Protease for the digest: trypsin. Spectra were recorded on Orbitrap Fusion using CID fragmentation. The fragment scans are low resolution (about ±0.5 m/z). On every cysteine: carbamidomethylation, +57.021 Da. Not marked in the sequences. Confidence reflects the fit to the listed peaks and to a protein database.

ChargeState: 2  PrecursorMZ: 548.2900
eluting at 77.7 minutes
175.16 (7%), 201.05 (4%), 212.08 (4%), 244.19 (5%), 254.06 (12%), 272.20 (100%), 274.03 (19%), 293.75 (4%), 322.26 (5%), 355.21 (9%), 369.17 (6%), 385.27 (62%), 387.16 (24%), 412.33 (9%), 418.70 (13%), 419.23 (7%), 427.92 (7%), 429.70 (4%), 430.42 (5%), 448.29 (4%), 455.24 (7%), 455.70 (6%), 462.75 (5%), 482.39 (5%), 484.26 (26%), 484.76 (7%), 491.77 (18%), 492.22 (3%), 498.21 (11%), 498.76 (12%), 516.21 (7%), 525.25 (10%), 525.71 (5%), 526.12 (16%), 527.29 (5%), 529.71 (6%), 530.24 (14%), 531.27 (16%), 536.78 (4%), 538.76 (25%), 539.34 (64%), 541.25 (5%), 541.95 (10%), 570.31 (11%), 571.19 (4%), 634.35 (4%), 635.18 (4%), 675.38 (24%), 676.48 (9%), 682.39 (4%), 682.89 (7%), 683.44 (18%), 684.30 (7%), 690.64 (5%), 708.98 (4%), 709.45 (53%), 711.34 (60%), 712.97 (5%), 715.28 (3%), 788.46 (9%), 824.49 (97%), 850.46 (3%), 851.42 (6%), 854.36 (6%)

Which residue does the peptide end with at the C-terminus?
The residue is arginine (R).

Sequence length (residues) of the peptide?
A total of 10 residues.

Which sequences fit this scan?
[Acetyl]-ASADPNLLPR
How sure: almost certain, 99%
Runners-up: nothing close

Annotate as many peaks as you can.
y_1 = 175.16; b_2 = 201.05; a_3 = 244.19; b_3-H2O = 254.06; y_2 or b_3 = 272.20; y_6++ = 355.21; b_4-H2O = 369.17; y_3 = 385.27; b_4 = 387.16; y_8++ = 448.29; b_5 = 484.26; y_9++ = 491.77; prec-H2O++ = 539.34; a_6 = 570.31; y_6 = 709.45; b_7 = 711.34; y_7 = 824.49

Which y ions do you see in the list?
y1, y3, y6, y7, y8 and y9.

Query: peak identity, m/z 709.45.
m/z 709.45: y_6, the last 6 residues (PNLLPR), charge 1+.

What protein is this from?
E2 ubiquitin-conjugating enzyme (AB1Y20_016689, A0AB34IE44), residues 2 to 11.

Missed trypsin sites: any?
None were missed.